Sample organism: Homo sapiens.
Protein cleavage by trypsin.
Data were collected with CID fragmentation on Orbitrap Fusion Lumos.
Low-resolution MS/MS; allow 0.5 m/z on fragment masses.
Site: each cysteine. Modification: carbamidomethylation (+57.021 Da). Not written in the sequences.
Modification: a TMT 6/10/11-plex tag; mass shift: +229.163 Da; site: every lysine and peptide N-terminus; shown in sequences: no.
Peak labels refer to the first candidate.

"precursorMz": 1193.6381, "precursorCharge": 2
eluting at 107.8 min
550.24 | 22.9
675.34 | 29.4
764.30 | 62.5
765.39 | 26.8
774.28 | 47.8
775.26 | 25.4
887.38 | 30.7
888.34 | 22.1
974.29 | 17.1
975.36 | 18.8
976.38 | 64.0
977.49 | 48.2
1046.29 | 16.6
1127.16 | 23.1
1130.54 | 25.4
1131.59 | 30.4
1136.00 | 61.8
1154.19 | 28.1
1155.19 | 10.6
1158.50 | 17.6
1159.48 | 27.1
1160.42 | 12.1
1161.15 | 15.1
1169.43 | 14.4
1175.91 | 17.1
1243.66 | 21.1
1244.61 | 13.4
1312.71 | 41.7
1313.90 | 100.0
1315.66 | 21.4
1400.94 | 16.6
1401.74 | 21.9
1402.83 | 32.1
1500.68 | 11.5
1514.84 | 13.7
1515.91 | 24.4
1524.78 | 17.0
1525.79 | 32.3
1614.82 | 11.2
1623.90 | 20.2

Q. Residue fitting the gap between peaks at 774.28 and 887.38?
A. Taking the difference yields 113.10, in agreement with leucine or isoleucine (L/I), residue mass 113.08.

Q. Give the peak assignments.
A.
550.24 → y3 +SSK
764.30 → y5 +TI
976.38 → y7 +PD
675.34 → b5
774.28 → b6 +V
887.38 → b7 +I
1130.54 → b10 +SGV
1243.66 → b11 +L
1158.50 → y9-98
1401.74 → y12-98
1514.84 → y13-98
1312.71 → b12-98
1524.78 → b14-98
765.39 → y5 isotope
775.26 → b6 isotope
888.34 → b7 isotope
977.49 → y7 isotope
1244.61 → b11 isotope

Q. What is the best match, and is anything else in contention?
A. PSGGFVISGVLS[+79.9663]PDTISSK, firm, 99%